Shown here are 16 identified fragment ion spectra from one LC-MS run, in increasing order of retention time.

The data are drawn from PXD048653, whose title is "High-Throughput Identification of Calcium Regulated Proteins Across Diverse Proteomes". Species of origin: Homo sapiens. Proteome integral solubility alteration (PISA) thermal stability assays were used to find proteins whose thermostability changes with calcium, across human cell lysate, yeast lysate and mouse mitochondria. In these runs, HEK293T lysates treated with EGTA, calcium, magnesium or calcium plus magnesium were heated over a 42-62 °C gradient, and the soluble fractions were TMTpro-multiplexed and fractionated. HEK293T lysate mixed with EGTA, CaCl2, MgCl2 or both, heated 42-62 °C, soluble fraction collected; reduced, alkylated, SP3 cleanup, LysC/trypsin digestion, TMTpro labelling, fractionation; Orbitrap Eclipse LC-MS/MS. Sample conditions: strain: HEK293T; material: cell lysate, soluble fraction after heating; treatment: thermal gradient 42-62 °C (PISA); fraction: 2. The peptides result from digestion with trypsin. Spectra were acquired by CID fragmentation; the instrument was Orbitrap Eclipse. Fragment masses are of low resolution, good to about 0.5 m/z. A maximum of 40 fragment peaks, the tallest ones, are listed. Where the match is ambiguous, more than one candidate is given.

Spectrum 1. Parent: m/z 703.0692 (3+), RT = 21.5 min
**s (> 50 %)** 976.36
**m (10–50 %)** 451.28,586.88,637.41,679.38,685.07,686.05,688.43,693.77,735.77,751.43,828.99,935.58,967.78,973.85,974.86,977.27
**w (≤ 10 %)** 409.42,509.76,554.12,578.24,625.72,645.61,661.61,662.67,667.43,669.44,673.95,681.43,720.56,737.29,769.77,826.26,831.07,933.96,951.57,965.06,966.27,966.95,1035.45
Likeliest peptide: (+304.21)-K(+304.21)YGTNPSNGEK(+304.21), probability 99%
Calculated mass: 2106.1891 Da
Fragment assignments:
451.28 → y1
637.41 → y3
751.43 → y4
935.58 → y6
686.05 → y10++
586.88 → b5++
679.38 → b7++
735.77 → b8++
828.99 → b10++

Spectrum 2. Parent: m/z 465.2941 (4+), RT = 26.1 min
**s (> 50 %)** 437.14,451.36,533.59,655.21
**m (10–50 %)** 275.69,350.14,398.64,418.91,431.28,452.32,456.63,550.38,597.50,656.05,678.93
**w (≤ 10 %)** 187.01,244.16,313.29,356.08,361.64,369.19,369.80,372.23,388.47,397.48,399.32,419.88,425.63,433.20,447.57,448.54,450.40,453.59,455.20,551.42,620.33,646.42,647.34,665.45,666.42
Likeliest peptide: (+304.21)-K(+304.21)VTQQDVK(+304.21), probability 99%
Calculated mass: 1857.1505 Da
Fragment assignments:
451.36 → y1
550.38 → y2
275.69 → y2++
665.45 → y3
397.48 → y4++
418.91 → b2++
533.59 → b4++
597.50 → b5++
655.21 → b6++
452.32 → y1 isotope
551.42 → y2 isotope

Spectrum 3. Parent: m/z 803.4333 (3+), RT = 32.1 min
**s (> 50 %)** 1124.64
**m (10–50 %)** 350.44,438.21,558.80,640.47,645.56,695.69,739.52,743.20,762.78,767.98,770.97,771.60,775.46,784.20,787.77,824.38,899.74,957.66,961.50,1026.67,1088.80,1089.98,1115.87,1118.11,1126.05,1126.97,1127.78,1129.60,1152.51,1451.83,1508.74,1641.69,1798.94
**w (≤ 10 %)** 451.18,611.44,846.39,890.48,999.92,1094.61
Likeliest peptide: (+304.21)-K(+304.21)YGPPQTC(+57.02)EQC(+57.02)K(+304.21), probability 99%
Calculated mass: 2407.2810 Da
Fragment assignments:
611.44 → y2
739.52 → y3
1129.60 → y6
1451.83 → y9
1508.74 → y10
957.66 → b3
640.47 → b6++
770.97 → b8++
899.74 → b10++
890.48 → b10-H2O++
1026.67 → a4
451.18 → y1 or b2++

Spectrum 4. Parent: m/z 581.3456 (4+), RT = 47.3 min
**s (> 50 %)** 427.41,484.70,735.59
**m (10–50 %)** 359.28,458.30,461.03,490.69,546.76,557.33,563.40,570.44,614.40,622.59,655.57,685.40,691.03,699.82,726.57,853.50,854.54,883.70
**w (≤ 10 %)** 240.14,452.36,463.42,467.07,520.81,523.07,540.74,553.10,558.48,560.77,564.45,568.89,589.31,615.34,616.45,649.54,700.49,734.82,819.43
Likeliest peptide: (+304.21)-K(+304.21)TTTLSGTAPAAGVVPSR, probability 99%
Calculated mass: 2321.3564 Da
Fragment assignments:
359.28 → y3
458.30 → y4
557.33 → y5
614.40 → y6
685.40 → y7
853.50 → y9
427.41 → y9++
520.81 → b4++
649.54 → b7++
699.82 → b8++
735.59 → b9++
819.43 → b11++
883.70 → b13++
726.57 → b9-H2O++
558.48 → y5 isotope
615.34 → y6 isotope
854.54 → y9 isotope

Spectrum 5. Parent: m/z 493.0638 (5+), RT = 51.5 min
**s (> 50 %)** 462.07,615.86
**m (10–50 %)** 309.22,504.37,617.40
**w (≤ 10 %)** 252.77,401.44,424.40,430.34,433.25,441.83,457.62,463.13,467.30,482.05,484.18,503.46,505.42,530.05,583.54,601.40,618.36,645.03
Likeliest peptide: (+304.21)-QALPC(+57.02)VAESPTVHVEVHQR, probability 90%
Calculated mass: 2460.2868 Da
Fragment assignments:
430.34 → y11+++
530.05 → y14+++
615.86 → y16+++
433.25 → b1
504.37 → b2
617.40 → b3
309.22 → b3++
505.42 → b2 isotope
618.36 → b3 isotope

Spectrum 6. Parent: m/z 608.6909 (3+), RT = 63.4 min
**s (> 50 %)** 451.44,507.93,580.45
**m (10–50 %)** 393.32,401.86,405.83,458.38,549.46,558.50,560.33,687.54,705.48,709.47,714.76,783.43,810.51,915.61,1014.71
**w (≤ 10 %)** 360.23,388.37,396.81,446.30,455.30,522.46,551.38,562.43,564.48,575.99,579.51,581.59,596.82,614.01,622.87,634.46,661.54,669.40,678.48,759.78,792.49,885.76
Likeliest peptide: (+304.21)-TVEAPLVTEEK(+304.21), probability 99%
Calculated mass: 1823.0537 Da
Fragment assignments:
451.44 → y1
580.45 → y2
709.47 → y3
810.51 → y4
405.83 → y4++
455.30 → y5++
560.33 → y7++
634.46 → b3
705.48 → b4
401.86 → b5++
915.61 → b6
458.38 → b6++
1014.71 → b7
507.93 → b7++
558.50 → b8++
622.87 → b9++
562.43 → y2-H2O
792.49 → y4-H2O
446.30 → y5-H2O++
551.38 → y7-H2O++
549.46 → b8-H2O++
614.01 → b9-H2O++
678.48 → b10-H2O++
687.54 → b10++ or b4-H2O
581.59 → y2 isotope

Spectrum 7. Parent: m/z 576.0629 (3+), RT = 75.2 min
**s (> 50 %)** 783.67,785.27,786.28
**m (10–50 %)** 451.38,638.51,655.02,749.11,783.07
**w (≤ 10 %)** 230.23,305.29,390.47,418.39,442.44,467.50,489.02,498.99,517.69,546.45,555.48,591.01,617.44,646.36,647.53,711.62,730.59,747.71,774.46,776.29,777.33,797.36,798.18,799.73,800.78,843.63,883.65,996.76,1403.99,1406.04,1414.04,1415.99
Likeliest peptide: (+304.21)-LQAIIK(+304.21)K(+304.21), probability 99%
Calculated mass: 1725.1698 Da
Fragment assignments:
451.38 → y1
883.65 → y2
442.44 → y2++
996.76 → y3
498.99 → y3++
555.48 → y4++
591.01 → y5++
655.02 → y6++
418.39 → b1
546.45 → b2
617.44 → b3
730.59 → b4
843.63 → b5
638.51 → b6++
390.47 → a1

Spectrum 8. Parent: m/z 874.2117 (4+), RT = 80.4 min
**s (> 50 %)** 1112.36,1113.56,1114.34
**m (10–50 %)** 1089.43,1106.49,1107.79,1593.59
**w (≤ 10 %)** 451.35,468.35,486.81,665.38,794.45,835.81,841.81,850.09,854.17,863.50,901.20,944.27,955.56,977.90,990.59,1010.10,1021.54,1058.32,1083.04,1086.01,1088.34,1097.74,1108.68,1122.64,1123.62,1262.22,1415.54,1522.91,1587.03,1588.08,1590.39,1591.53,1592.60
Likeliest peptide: (+304.21)-YFSNRPGPTPGC(+57.02)QLPRPNC(+57.02)PVETLK(+304.21), probability 90%
Calculated mass: 3492.8255 Da
Fragment assignments:
451.35 → y1
665.38 → y3
794.45 → y4
990.59 → y6
1086.01 → y16++
841.81 → y20+++
468.35 → b1
955.56 → b5-NH3
1106.49 → b17-H2O++

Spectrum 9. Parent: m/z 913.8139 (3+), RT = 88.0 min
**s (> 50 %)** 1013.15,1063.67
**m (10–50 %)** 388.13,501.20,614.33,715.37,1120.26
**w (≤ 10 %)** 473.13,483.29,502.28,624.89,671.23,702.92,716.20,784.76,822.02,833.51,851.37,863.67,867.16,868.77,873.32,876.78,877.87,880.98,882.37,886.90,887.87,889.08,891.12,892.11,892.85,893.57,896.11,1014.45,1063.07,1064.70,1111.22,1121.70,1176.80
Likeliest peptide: (+42.01)-SEEIITPVYC(+57.02)TGVSAQVQK(+304.21)QR, probability 90%
Calculated mass: 2738.4234 Da
Fragment assignments:
624.89 → y8++
702.92 → y10++
833.51 → y12++
1013.15 → y15++
1063.67 → y16++
1120.26 → y17++
1176.80 → y18++
784.76 → y18+++
388.13 → b3
501.20 → b4
614.33 → b5
715.37 → b6
502.28 → b4 isotope
716.20 → b6 isotope

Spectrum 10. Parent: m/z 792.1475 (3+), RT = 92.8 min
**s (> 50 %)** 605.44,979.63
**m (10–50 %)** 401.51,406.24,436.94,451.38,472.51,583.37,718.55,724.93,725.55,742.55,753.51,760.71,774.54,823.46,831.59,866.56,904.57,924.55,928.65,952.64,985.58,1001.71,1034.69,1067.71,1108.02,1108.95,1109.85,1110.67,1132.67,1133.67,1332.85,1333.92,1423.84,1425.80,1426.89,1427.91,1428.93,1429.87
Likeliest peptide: (+304.21)-TPVQAAAVSIVEK(+304.21)PVTR, probability 90%
Calculated mass: 2373.4241 Da
Fragment assignments:
904.57 → y5
1132.67 → y7
1332.85 → y9
823.46 → y13++
985.58 → y16++
406.24 → b1
436.94 → b6++

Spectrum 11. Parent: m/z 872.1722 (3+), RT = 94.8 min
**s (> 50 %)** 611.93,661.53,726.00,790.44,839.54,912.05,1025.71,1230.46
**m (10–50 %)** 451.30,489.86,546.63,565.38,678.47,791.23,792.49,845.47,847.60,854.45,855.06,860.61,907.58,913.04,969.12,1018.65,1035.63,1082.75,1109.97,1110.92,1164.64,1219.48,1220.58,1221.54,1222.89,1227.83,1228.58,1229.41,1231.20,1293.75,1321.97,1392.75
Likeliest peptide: (+304.21)-K(+304.21)LQLMVEEQDNLNK(+304.21), probability 99%
Calculated mass: 2613.4982 Da
Fragment assignments:
451.30 → y1
565.38 → y2
678.47 → y3
792.49 → y4
907.58 → y5
1035.63 → y6
1164.64 → y7
1293.75 → y8
1392.75 → y9
489.86 → b3++
546.63 → b4++
1222.89 → b5
611.93 → b5++
1321.97 → b6
661.53 → b6++
726.00 → b7++
790.44 → b8++
854.45 → b9++
912.05 → b10++
969.12 → b11++
1025.71 → b12++
1082.75 → b13++
1018.65 → y6-NH3
845.47 → b9-H2O++

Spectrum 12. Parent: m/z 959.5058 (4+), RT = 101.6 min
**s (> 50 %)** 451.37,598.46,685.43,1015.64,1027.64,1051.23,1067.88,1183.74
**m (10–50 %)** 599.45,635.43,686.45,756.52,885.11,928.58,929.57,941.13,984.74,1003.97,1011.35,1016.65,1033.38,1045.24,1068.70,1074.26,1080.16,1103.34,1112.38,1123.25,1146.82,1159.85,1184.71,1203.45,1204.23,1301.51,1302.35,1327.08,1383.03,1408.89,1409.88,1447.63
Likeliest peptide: (+304.21)-TQTPPVSPAPQPTEERLPSSPVYEDAASFK(+304.21), probability 99%
Calculated mass: 3833.9973 Da
Fragment assignments:
451.37 → y1
598.46 → y2
685.43 → y3
756.52 → y4
1327.08 → y21++
885.11 → y21+++
941.13 → y23+++
635.43 → b3
928.58 → b6
1015.64 → b7
1183.74 → b9
1408.89 → b11
1011.35 → b16++
1159.85 → b19++
1203.45 → b20++
1301.51 → b22++
1383.03 → b23++
1447.63 → b24++
1067.88 → b17++ or y27+++
599.45 → y2 isotope
686.45 → y3 isotope
929.57 → b6 isotope
1016.65 → b7 isotope
1184.71 → b9 isotope
1409.88 → b11 isotope

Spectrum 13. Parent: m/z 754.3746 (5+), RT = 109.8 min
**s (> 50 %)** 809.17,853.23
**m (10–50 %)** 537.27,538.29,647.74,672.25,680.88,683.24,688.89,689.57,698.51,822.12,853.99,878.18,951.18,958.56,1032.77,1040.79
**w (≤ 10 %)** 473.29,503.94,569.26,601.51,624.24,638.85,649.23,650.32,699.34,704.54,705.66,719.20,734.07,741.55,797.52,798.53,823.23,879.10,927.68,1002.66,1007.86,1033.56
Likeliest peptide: (+304.21)-DADSTEFRPNAPVPLVIDMPEHNPGNLGGTM(+15.99)R, probability 90%
Calculated mass: 3766.8368 Da
Fragment assignments:
537.27 → y5
650.32 → y6
698.51 → y13++
878.18 → y16++
927.68 → y17++
1032.77 → y19++
688.89 → y19+++
853.23 → b13++
1007.86 → b16++
951.18 → b23+++
473.29 → b2-H2O
538.29 → y5 isotope

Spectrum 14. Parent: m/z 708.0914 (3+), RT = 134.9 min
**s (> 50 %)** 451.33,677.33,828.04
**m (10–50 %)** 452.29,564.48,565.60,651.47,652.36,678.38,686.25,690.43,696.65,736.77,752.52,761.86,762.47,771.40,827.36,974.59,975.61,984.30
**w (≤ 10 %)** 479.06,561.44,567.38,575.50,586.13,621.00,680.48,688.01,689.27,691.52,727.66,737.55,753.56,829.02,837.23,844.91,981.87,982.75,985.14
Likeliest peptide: (+304.21)-ESGVPSLPVSLTSIK(+304.21), probability 99%
Calculated mass: 2121.2542 Da
Fragment assignments:
451.33 → y1
564.48 → y2
651.47 → y3
752.52 → y4
844.91 → y14++
677.33 → b4
974.59 → b7
686.25 → b11++
736.77 → b12++
727.66 → b12-H2O++
452.29 → y1 isotope
565.60 → y2 isotope
652.36 → y3 isotope
678.38 → b4 isotope
753.56 → y4 isotope

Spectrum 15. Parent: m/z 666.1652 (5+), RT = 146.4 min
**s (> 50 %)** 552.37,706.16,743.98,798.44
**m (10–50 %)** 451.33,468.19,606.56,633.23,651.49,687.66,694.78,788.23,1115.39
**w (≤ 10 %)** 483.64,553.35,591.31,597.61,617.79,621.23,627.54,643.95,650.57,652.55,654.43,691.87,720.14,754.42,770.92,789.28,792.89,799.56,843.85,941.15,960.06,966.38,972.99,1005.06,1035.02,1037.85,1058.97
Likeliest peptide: (+304.21)-K(+304.21)VEQC(+57.02)RDEYLADLYHFVTK(+304.21), probability 99%
Calculated mass: 3325.7951 Da
Fragment assignments:
451.33 → y1
552.37 → y2
651.49 → y3
798.44 → y4
468.19 → y5++
1037.85 → y14++
788.23 → y16+++
627.54 → b5++
1115.39 → b13++
743.98 → b13+++
606.56 → y7++ or b9+++
553.35 → y2 isotope
652.55 → y3 isotope
799.56 → y4 isotope

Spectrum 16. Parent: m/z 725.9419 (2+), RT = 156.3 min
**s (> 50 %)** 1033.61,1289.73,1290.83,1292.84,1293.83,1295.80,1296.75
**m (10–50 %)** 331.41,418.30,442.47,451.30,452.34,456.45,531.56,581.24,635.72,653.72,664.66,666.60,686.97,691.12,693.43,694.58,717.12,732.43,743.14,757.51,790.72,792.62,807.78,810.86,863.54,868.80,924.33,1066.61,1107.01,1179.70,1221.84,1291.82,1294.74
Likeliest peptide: (+304.21)-LYLIQMIPR, probability 98%
Calculated mass: 1449.8702 Da
Fragment assignments:
757.51 → y6
1033.61 → y8
418.30 → b1
581.24 → b2
694.58 → b3
1066.61 → b6
1179.70 → b7
666.60 → a3
717.12 → p-H2O++